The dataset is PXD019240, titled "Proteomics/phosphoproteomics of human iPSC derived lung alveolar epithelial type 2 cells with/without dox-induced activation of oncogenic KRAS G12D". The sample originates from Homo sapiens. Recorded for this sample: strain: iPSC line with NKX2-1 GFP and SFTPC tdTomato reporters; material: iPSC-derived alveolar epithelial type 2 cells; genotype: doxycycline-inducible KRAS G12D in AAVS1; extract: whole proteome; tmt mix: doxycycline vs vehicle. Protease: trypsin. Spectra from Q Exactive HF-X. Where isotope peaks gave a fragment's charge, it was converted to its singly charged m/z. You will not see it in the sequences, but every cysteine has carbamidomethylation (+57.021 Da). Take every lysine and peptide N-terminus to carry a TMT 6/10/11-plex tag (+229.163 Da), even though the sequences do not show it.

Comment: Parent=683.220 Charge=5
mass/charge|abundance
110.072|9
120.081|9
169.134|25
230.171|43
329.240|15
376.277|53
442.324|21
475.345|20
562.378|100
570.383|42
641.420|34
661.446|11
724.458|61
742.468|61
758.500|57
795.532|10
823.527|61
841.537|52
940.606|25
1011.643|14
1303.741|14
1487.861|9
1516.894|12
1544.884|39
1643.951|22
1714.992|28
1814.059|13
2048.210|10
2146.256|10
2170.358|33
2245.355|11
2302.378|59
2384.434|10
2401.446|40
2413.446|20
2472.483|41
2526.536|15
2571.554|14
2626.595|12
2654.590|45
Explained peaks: 376.277 -> y1+ +K; 475.345 -> y2+ +V; 562.378 -> y3+ +S; 661.446 -> y4+ +V; 758.500 -> y5+ +P; 2245.355 -> y16+; 2302.378 -> y17+ +G; 2401.446 -> y18+ +V; 2472.483 -> y19+ +A; 2571.554 -> y20+ +V; 329.240 -> b1+ +V; 442.324 -> b2+ +L; 570.383 -> b3+ +Q; 641.420 -> b4+ +A; 742.468 -> b5+ +T; 841.537 -> b6+ +V; 940.606 -> b7+ +V; 1011.643 -> b8+ +A; 2170.358 -> b16+; 2413.446 -> b19+ +GGE; 2526.536 -> b20+ +I; 2654.590 -> b21+ +Q; 2384.434 -> y18-NH3+; 724.458 -> b5-H2O+; 823.527 -> b6-H2O+; 2626.595 -> a21+; 230.171 -> cleaved tag
Match: VLQATVVAVGSGSKGKGGEIQPVSVK
Posterior probability: 0.99
Chemical formula: C141[13C]16H271N35[15N]4O43
Theoretical neutral mass: 3411.0636 Da
Share of listed intensity explained: 82%
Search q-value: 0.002
Source protein: 10 kDa heat shock protein, mitochondrial (HSPE1, P61604)
Residues: 41-66
Taxon: Homo sapiens
Precursor neutral mass: 3411.064 Da